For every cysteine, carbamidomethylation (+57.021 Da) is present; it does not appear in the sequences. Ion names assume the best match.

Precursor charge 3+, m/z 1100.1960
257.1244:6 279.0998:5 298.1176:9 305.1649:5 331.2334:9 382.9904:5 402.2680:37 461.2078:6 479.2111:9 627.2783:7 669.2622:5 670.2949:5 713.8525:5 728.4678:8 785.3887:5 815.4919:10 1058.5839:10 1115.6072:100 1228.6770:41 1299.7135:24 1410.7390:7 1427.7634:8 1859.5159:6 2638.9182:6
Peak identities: 331.2334 [y3 +LAK]; 402.2680 [y4 +A]; 728.4678 [y7 +NLV]; 815.4919 [y8 +S]; 1058.5839 [y10 +DQ]; 1115.6072 [y11 +G]; 1228.6770 [y12 +I]; 1299.7135 [y13 +A]; 1427.7634 [y14 +Q]; 479.2111 [b4]; 1410.7390 [y14-NH3]; 461.2078 [b4-H2O]; 257.1244 [int QQ]
Proposed sequence: SLYDYTGSGYTFTTWQQAIGDQSNLVALAK, probability 90%
Error: -5.1 ppm
Share of listed intensity explained: 81%
Bond coverage: 10 of 29
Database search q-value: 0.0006
Measured neutral mass: 3297.566 Da

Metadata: Organism: Verticillium dahliae JR2. Recorded for this sample: strain: JR2; material: mycelium; medium: potato dextrose medium; time: 72 h growth; extract: GFP-Trap affinity pull-down. Peptides were generated by digestion with trypsin. Mass spectrometer used: Q Exactive HF. Note that fragments of known charge are reported as if singly charged.